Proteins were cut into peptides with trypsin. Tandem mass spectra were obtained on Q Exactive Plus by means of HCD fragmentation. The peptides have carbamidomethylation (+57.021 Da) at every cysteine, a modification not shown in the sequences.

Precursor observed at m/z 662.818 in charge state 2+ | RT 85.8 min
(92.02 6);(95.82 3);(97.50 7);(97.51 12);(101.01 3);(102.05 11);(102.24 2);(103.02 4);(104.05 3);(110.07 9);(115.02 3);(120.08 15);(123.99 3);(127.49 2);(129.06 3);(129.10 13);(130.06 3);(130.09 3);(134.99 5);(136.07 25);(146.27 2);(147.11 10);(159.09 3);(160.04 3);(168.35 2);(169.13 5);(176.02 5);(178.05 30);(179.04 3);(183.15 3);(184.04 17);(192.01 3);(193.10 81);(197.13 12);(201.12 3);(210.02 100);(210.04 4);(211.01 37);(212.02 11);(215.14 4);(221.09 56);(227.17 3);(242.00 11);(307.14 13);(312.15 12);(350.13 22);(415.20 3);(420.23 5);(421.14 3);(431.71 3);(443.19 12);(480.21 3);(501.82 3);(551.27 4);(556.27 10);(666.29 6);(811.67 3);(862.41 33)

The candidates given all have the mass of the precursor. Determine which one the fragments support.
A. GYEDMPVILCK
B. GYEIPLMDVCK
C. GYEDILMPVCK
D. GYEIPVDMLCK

D, which is GYEIPVDMLCK.

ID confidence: 0.99
Fragment assignments: 102.05 (imm(E)) | 104.05 (imm(M)) | 129.10 (y(1)-H2O) | 130.09 (y(1)-NH3) | 136.07 (imm(Y)) | 147.11 (y(1)) | 193.10 (a(2)) | 221.09 (b(2)) | 307.14 (y(2)) | 312.15 (internal PVD) | 350.13 (b(3)) | 420.23 (y(3)) | 431.71 (y(7)²⁺) | 443.19 (internal PVDM) | 551.27 (y(4)) | 556.27 (internal PVDML) | 666.29 (y(5)) | 862.41 (y(7))